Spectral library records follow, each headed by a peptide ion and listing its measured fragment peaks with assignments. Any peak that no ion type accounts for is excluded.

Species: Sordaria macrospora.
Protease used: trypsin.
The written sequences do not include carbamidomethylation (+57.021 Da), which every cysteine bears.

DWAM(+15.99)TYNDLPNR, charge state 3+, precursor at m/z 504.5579
- (136.076,35) imm. Y
- (158.092,1) y1-NH3
- (175.119,17) y1
- (212.103,3) int(PN)
- (219.080,6) int(AM(+15.99))
- (231.079,2) int(M(+15.99)T-H2O)
- (237.123,2) int(TY-CO)
- (249.090,2) int(M(+15.99)T)
- (265.118,3) int(TY)
- (272.135,4) y2-NH3
- (274.118,18) a2
- (284.102,4) b2-H2O
- (289.162,4) y2
- (302.114,15) b2
- (320.128,2) int(AM(+15.99)T)
- (368.204,3) y3-H2O
- (369.188,10) y3-NH3
- (373.150,12) b3
- (386.214,100) y3
- (494.186,1) int(TYND)
- (499.298,22) y4
- (520.182,5) b4
- (603.220,5) b5-H2O
- (614.324,12) y5
- (621.236,5) b5
- (711.344,3) y6-NH3
- (728.368,17) y6
- (891.432,1) y7
Conf.: confident

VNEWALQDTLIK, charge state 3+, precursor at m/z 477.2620
- (101.070,28) imm. Q
- (129.102,19) y1-H2O
- (130.087,19) y1-NH3
- (147.113,40) y1
- (159.091,23) imm. W
- (187.144,6) y3++
- (197.091,8) b2-NH3
- (214.118,28) b2
- (215.139,8) int(TL)
- (216.097,10) int(NE-CO)
- (226.083,14) int(NE-H2O)
- (242.150,9) int(LQ)
- (244.093,45) int(NE)
- (258.123,14) int(WA)
- (260.197,41) y2
- (298.117,8) int(EW-H2O)
- (312.155,29) int(DTL-H2O)
- (316.129,5) int(EW)
- (326.134,7) b3-NH3
- (330.165,20) int(DTL)
- (343.161,33) b3
- (345.142,13) int(QDT)
- (350.205,10) y6-H2O++
- (373.280,17) y3
- (387.164,11) int(EWA)
- (430.172,38) int(NEW)
- (458.223,20) int(LQDT)
- (474.327,41) y4
- (501.206,51) int(NEWA)
- (529.238,10) b4
- (572.284,13) a5
- (583.253,20) b5-NH3
- (589.355,97) y5
- (600.278,71) b5
- (699.407,22) y6-H2O
- (700.387,87) y6-NH3
- (717.411,100) y6
- (830.500,26) y7
- (901.526,13) y8
Conf.: confident

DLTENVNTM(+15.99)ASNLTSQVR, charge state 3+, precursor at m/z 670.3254
- (159.078,6) int(AS)
- (175.119,14) y1
- (186.123,6) int(NV-CO)
- (201.123,87) a2
- (202.082,3) int(SN)
- (203.103,4) int(TE-CO)
- (214.118,5) int(NV)
- (216.098,6) int(NT)
- (219.079,3) int(M(+15.99)A)
- (229.117,31) b2
- (231.098,8) int(TE)
- (244.092,4) int(EN)
- (249.091,5) int(TM(+15.99))
- (274.186,4) y2
- (312.154,14) b3-H2O
- (315.166,4) int(VNT)
- (330.166,12) b3
- (345.140,9) int(TEN)
- (363.132,3) int(NTM(+15.99))
- (402.245,5) y3
- (441.201,8) b4-H2O
- (444.209,5) int(TENV)
- (489.278,42) y4
- (555.244,3) b5-H2O
- (590.325,100) y5
- (654.312,5) b6-H2O
- (672.318,12) b6
- (703.408,35) y6
- (800.429,6) y7-NH3
- (817.454,44) y7
- (886.479,4) y8-H2O
- (887.447,11) y8-NH3
- (904.483,50) y8
- (958.488,20) y9-NH3
- (975.521,41) y9
- (1122.549,6) y10
- (1223.588,5) y11
- (1337.648,6) y12
Conf.: confident

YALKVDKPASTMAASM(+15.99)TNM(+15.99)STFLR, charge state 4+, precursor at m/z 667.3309
- (207.113,29) a2
- (235.107,42) b2
- (242.186,12) int(LK)
- (262.085,17) int(NM(+15.99))
- (288.202,14) y2
- (348.191,7) b3
- (435.273,21) y3
- (476.288,9) b4
- (536.320,38) y4
- (575.351,14) b5
- (605.334,13) y5-H2O
- (606.325,7) y5-NH3
- (623.353,100) y5
- (690.379,24) b6
- (706.387,47) y6-CH4SO
- (758.898,17) b15-H2O++
- (759.386,16) b15-NH3++
- (770.386,50) y6
- (818.472,8) b7
- (820.430,22) y7-CH4SO
- (867.404,5) y7-NH3
- (884.425,28) y7
- (968.440,5) y8-NH3
- (985.476,18) y8
- (1305.687,7) b12
- (1447.744,19) b14
- (1534.777,14) b15
Conf.: probable
Competing matches: YALKVDKPASTM(+15.99)AASMTNM(+15.99)STFLR (unlikely)